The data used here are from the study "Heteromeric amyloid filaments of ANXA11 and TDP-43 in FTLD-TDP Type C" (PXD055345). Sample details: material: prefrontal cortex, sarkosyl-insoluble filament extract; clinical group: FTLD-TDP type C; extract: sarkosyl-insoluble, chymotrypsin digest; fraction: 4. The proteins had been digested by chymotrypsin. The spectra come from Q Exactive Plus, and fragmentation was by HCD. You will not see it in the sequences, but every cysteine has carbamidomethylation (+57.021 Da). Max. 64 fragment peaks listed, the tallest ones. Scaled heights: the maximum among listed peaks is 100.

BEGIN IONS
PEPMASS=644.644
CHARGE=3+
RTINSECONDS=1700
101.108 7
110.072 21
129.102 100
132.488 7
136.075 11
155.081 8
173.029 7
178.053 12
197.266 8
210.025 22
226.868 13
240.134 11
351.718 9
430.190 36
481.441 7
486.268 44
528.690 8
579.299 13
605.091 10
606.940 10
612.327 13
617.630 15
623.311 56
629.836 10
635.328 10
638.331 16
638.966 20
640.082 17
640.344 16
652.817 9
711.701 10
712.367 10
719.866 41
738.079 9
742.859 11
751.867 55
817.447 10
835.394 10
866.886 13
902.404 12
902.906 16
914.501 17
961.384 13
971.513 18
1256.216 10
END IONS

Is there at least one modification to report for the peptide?
Yes. Reportable: oxidation on M7.

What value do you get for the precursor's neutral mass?
Neutral mass = 3 × (m/z − 1.00728) = 1930.910 Da.

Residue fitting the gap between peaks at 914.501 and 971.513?
Spacing 57.012 -> glycine (G), residue mass 57.021.

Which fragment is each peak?
101.11,a1
351.72,y6++
430.19,b4
486.27,y9++
579.30,y11++
638.97,prec-NH3+++
652.82,y12++
719.87,y14-CH4SO++
742.86,y14-H2O++
751.87,y14++
817.45,y7
866.89,y16++
902.40,y17++
902.91,y17++ isotope
914.50,y8
961.38,b9
971.51,y9

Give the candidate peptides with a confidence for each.
KADDPTM(ox)GEGPDKARSQL - 99%

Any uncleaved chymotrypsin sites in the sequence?
None were missed.

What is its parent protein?
Syntaxin-binding protein 1 (STXBP1, P61764), residues 213 to 230.

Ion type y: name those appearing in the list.
y6, y7, y8, y9, y11, y12, y14, y16 and y17.

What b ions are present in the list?
b4 and b9.